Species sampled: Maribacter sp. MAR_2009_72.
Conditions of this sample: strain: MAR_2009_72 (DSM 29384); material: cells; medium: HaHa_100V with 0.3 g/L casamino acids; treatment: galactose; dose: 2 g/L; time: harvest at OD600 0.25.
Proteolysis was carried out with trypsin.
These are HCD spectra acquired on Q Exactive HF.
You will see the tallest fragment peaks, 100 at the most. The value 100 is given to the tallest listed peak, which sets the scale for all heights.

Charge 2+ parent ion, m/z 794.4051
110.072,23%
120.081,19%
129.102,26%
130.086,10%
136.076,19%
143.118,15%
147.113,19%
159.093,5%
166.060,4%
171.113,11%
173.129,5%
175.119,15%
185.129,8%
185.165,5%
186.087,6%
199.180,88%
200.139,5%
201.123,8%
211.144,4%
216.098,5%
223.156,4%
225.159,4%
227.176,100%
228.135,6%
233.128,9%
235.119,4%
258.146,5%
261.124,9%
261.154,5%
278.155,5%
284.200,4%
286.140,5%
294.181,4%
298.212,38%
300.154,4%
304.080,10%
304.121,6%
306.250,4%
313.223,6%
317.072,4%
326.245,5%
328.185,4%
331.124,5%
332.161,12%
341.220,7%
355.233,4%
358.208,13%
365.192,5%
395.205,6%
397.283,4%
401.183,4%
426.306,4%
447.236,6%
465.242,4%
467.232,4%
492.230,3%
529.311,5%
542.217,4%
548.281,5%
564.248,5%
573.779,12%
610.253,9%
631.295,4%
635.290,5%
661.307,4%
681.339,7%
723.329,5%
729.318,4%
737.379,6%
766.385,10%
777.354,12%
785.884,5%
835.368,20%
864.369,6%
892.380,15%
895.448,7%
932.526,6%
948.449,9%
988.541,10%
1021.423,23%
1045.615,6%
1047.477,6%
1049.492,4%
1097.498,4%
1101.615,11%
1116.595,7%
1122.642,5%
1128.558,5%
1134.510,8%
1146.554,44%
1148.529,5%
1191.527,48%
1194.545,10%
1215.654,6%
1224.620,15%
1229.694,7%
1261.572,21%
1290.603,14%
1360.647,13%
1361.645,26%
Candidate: IIAVGLEDNDTNWK
Conf.: 0.99
Modifications: none
Molecular formula: C70H110N18O24
Calculated mass: 1586.7940 Da
Mass error: +1.0 ppm
Bonds covered: 10 of 13
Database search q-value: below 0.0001
Order taken from the database: N9-D10, N12-W13
Annotated peaks:
y1-H2O 129.10
y1-NH3 130.09
y1 147.11
Imm-W 159.09
a2 199.18
b2 227.18
int. AVG 228.14
int. IAV 284.20
b3 298.21
int. GLE 300.15
int. NDT 331.12
int. IAVG 341.22
b4 397.28
y3 447.24
y4 548.28
y6 777.35
precursor-NH3 2+ 785.88
y7 892.38
y8 1021.42
y9 1134.51
y10 1191.53
y11 1290.60
y12 1361.65